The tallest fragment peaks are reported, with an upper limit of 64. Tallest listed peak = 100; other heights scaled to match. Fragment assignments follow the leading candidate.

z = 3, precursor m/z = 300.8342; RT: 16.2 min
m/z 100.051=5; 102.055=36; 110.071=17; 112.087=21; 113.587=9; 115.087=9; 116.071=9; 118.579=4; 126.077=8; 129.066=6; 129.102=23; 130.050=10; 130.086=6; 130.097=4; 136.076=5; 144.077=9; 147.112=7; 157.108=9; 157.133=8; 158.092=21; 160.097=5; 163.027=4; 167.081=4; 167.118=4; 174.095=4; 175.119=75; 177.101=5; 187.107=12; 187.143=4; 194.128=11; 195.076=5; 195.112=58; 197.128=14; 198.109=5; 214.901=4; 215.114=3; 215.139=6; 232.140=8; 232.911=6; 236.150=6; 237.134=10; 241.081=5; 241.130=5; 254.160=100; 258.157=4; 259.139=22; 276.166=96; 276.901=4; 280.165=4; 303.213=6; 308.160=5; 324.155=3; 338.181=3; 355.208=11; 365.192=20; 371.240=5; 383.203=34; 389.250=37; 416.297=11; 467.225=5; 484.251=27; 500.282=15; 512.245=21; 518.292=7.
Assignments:
| m/z | ion |
|---|---|
| 175.119 | y1 |
| 276.166 | y2 |
| 389.250 | y3 |
| 518.292 | y4 |
| 254.160 | b2 |
| 383.203 | b3 |
| 512.245 | b4 |
| 157.108 | y1-H2O |
| 158.092 | y1-NH3 |
| 258.157 | y2-H2O |
| 259.139 | y2-NH3 |
| 371.240 | y3-H2O |
| 500.282 | y4-H2O |
| 236.150 | b2-H2O |
| 237.134 | b2-NH3 |
| 118.579 | b2-H2O++ |
| 365.192 | b3-H2O |
| 355.208 | a3 |
| 484.251 | a4 |
| 187.143 | IT-CO internal |
| 197.128 | IT-H2O internal |
| 215.139 | IT internal |
| 102.055 | immonium E |
| 112.087 | immonium R-NH3 |
Best hit: RPEEITR (confident)
Chemical formula: C37H65N13O13 | Calculated monoisotopic mass: 899.4825 Da | Precursor error: -1.9 ppm | Cleavages seen: 5 of 6 | Precursor neutral mass: 899.481 Da | Order taken from the database: R1-P2

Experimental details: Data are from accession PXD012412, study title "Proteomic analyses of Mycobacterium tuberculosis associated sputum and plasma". Species in the dataset: Mycobacterium tuberculosis and Homo sapiens. Conditions of this sample: extract: FASP tryptic digest. Protease: trypsin. Instrument: Q Exactive, HCD.